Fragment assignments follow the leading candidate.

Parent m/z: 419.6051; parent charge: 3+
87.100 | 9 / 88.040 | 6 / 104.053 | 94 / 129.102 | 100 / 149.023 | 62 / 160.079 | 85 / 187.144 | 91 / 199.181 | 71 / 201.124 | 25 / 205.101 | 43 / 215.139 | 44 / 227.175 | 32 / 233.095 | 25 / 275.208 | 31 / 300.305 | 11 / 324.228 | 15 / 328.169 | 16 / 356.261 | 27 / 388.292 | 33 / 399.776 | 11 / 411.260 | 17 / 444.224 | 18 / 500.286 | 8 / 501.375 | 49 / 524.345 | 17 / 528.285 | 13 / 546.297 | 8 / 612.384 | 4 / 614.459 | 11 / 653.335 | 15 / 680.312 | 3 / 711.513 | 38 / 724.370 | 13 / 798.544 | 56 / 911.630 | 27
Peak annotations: 104.05 [imm. M], 129.10 [y1-H2O], 187.14 [int. TL-CO], 199.18 [int. LI-CO], 201.12 [int. IS], 205.10 [a2], 215.14 [int. TL], 227.18 [int. LI], 233.10 [b2], 275.21 [y2], 324.23 [int. PII], 328.17 [b3-H2O], 356.26 [y6 2+], 388.29 [y3], 399.78 [y7 2+], 411.26 [int. LISP], 501.38 [y4], 528.29 [b5-H2O], 546.30 [b5], 614.46 [y5], 711.51 [y6], 798.54 [y7], 911.63 [y8]
Best candidate: MTLISPIILKK, 99%
Precursor mass error: -0.2 ppm | Share of listed intensity explained: 78% | Bonds covered: 8 of 10 | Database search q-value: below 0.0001 | Protein's organism: Mus musculus

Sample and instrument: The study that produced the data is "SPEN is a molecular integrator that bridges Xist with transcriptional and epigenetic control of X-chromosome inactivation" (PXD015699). Species sampled: Mus musculus. The study asks how the Xist-binding protein SPEN mediates gene silencing during X-chromosome loss of activity in mouse embryos and embryonic stem cells. Proteomics after GFP-trap pull-down from nuclear extracts was used to identify protein partners of SPEN's SPOC domain. Recorded for this sample: material: nuclear extract; extract: GFP-trap immunoprecipitate. enzyme=trypsin. The mass spectrometer used was Q Exactive HF-X, with HCD as the fragmentation method.